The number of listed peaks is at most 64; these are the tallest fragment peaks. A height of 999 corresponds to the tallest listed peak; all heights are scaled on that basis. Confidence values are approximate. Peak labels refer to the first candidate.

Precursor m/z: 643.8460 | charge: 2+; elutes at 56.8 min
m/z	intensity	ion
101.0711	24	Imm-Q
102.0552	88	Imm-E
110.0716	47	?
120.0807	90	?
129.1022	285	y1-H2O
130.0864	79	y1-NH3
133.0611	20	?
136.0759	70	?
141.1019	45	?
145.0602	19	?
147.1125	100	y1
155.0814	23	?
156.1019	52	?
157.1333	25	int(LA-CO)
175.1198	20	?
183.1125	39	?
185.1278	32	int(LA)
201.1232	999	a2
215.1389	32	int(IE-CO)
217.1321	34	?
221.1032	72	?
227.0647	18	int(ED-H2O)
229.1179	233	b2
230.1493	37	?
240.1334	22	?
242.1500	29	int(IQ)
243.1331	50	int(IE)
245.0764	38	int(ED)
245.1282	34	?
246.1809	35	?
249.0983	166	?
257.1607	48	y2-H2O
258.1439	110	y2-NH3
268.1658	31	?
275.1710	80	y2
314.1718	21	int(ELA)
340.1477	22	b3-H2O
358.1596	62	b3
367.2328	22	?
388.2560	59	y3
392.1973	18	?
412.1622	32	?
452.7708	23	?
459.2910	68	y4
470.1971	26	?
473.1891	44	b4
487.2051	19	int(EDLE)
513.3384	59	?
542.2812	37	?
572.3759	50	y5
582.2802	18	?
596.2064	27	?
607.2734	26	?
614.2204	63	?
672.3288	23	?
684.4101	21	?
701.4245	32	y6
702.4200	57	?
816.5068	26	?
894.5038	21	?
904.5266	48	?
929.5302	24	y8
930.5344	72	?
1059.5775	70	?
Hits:
1) DIEDLELAIQK, probability 99%
Mods: none
Elemental formula: C56H95N13O21
Matched intensity: 63%
Bonds covered: 9 of 10
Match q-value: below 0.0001
Organism: Diaphorina citri
Stretches of unproven order: D1-I2

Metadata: Source species: Diaphorina citri. The study compares protein profiles of blue and non-blue (gray and yellow) color morphs of the Asian citrus psyllid, which differ in flight capacity and in how efficiently they transmit the Huanglongbing-associated bacterium. It also asks how infection with that bacterium changes the abundance of immunity-related proteins in each morph. Proteins were cut into peptides with trypsin. Instrument for these spectra: Q Exactive.